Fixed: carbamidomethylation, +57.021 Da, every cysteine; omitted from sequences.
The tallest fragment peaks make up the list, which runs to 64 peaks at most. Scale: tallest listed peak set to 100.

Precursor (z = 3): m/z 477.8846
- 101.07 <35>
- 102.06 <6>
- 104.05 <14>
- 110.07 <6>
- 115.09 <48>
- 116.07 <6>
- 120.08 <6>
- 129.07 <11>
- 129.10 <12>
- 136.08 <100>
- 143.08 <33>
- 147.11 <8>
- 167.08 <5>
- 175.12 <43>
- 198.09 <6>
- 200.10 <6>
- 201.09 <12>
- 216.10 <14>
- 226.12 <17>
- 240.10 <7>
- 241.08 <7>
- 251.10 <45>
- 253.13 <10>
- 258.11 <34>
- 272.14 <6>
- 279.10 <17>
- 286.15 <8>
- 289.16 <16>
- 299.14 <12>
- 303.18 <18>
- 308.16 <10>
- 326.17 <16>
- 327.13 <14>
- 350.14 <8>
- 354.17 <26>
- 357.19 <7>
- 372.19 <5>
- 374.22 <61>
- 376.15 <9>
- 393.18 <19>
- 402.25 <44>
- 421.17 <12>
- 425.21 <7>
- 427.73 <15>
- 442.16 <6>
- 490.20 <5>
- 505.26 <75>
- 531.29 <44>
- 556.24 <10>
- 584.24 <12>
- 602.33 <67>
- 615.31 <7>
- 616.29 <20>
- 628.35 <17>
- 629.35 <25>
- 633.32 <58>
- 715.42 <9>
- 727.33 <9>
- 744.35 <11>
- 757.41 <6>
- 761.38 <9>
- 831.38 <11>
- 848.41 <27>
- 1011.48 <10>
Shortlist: {"AADYYSQQMAQR": 0.99}
Mods: none | Formula: C60H90N18O21S | Error: +5.0 ppm | Intensity explained: 65% | Cleavages seen: 10 of 11 | Measured neutral mass: 1430.632 Da | Residues whose order the peaks leave open: none
Identified fragments:
y1: 175.12
y2: 303.18
y3: 374.22
y4: 505.26
y4^2+: 253.13
y5: 633.32
y6: 761.38
y7: 848.41
y8: 1011.48
b2: 143.08
b3: 258.11
b4: 421.17
b5: 584.24
y2-NH3: 286.15
y3-NH3: 357.19
y5-NH3: 616.29
y6-NH3: 744.35
y7-NH3: 831.38
b3-H2O: 240.10
a2: 115.09
a4: 393.18
a5: 556.24
int. SQ-H2O: 198.09
int. AQ: 200.10
int. SQ: 216.10
int. YS: 251.10
int. DY: 279.10
int. YY-CO: 299.14
int. YY: 327.13
int. ADY: 350.14
int. DYY: 442.16
imm Q: 101.07
imm M: 104.05
imm Y: 136.08

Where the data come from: Origin (species): Homo sapiens. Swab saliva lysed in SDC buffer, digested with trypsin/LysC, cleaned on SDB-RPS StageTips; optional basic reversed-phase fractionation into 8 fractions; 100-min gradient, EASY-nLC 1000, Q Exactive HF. Experimental condition: material: saliva; clinical group: healthy; fraction: 7. Digestion was done with trypsin. Precursors were fragmented using HCD.